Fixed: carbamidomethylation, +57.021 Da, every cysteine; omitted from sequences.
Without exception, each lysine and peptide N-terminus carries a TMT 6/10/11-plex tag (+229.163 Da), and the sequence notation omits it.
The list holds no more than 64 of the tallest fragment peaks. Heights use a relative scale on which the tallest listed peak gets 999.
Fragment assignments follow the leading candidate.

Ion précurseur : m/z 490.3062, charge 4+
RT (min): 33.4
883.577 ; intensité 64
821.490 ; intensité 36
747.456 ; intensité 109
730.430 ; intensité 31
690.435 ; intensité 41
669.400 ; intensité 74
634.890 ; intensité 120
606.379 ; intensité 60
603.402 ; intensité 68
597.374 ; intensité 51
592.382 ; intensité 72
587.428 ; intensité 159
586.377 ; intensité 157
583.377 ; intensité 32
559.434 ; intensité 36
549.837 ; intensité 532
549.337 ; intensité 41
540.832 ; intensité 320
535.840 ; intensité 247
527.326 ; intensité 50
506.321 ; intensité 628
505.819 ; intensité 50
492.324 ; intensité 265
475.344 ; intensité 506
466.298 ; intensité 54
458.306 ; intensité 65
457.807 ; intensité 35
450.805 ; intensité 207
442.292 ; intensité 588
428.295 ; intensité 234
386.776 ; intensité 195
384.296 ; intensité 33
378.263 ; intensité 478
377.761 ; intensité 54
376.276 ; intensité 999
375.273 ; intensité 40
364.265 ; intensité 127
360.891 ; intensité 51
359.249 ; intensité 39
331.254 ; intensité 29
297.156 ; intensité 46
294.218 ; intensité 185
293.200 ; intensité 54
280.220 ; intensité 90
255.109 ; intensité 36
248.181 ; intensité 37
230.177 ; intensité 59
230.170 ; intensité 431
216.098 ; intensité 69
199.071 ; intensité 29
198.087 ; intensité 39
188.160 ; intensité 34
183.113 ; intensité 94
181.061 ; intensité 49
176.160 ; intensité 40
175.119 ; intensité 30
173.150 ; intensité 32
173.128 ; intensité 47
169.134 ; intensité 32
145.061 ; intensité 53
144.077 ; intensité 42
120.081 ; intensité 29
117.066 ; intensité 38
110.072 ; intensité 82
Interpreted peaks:
m/z 376.28: y1
m/z 506.32: b5^2+
m/z 442.29: b4^2+
m/z 549.84: b6^2+
m/z 475.34: y2
m/z 378.26: b3^2+
m/z 230.17: intact tag
m/z 540.83: b6-18^2+
m/z 294.22: b1^2+
m/z 587.43: b1
m/z 586.38: y3-17
m/z 634.89: b8^2+
m/z 747.46: y5
m/z 669.40: b9-18^2+
m/z 216.10: int. QS
m/z 603.40: y3
m/z 883.58: b4
m/z 606.38: b7^2+
m/z 145.06: int. GS
m/z 597.37: b7-18^2+
m/z 297.16: int. PAQ
m/z 690.44: y4
m/z 359.25: y1-17
m/z 198.09: int. QS-18
m/z 117.07: int. GS-28
m/z 559.43: a1
m/z 730.43: y5-17
First choice: KPAQQSLGSQVK
Estimated probability: 0.99
Other possibilities: none found
Modifications: only the fixed ones
Precursor error: +1.4 ppm
Bonds covered: 10 of 11
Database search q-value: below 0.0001
Protein: Homeobox protein CDX-2 (CDX2, Q99626)

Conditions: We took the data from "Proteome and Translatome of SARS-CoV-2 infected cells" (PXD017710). The origin of the sample is Homo sapiens. The sample: run type: fraction series; material: cells; fraction: 7. The protease here was trypsin. These are HCD spectra acquired on Q Exactive HF.